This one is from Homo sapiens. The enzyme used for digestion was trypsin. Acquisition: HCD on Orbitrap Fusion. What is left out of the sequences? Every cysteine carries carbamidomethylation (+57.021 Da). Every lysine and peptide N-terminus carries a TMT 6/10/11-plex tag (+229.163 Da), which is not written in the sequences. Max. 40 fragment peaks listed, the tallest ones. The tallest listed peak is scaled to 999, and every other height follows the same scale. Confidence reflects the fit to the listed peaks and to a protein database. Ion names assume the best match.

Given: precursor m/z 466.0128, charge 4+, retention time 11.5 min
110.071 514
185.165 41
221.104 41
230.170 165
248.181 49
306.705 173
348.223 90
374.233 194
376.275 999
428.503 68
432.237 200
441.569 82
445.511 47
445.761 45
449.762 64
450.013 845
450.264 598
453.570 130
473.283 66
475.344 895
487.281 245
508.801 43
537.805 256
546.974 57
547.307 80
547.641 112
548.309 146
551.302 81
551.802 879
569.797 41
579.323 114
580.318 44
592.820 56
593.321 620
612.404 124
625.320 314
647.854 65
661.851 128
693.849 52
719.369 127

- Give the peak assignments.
  376.275 → y1
475.344 → y2
612.404 → y3
306.705 → y3++
374.233 → b2++
487.281 → b4++
551.802 → b5++
625.320 → b6++
693.849 → b7++
450.013 → precursor-CH4SO++++
110.071 → imm(H)
230.170 → intact tag
450.264 → precursor-CH4SO++++ 13C

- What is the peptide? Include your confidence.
  * CKPEEM(+15.99)HVK | 99%

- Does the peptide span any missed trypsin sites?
  No missed sites.

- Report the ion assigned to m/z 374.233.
  You are looking at b2++ at m/z 374.233, which corresponds to the first 2 residues (CK), charge 2+.